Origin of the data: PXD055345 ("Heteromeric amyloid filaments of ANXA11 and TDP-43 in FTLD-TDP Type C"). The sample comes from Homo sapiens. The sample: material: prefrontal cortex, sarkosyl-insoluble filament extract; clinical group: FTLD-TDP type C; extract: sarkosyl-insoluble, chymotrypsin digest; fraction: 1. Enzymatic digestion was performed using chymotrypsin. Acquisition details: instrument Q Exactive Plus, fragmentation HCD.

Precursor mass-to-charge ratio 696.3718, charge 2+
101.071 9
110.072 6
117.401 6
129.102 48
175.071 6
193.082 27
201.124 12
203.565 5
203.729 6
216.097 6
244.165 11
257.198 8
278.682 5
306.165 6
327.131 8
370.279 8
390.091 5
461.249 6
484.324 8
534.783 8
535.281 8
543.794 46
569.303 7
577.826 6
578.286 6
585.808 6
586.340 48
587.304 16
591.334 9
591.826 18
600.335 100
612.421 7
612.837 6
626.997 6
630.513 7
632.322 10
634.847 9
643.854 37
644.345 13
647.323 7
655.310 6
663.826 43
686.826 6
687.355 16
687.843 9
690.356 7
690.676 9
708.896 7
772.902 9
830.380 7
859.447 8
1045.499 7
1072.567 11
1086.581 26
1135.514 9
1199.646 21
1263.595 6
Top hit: KKLNKTDEEISS, probability 0.99
Monoisotopic mass: 1390.7304 Da
Precursor error: -1.0 ppm
Backbone bonds with an ion: 8 of 11
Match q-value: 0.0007
From protein: Syntaxin-binding protein 1 (STXBP1, P61764)
Taxon: Homo sapiens
Neutral mass: 1390.729 Da
Order taken from the database: T6-E9
Peaks accounted for: 175.071 is y2-H2O; 193.082 is y2; 201.124 is int IS; 257.198 is b2; 306.165 is y3; 370.279 is b3; 484.324 is b4; 534.783 is b9-H2O²⁺; 535.281 is b9-NH3²⁺; 543.794 is b9²⁺; 591.334 is b10-H2O²⁺; 591.826 is b10-NH3²⁺; 600.335 is b10²⁺; 612.421 is b5; 632.322 is y11²⁺; 634.847 is b11-H2O²⁺; 643.854 is b11²⁺; 1086.581 is b9; 1199.646 is b10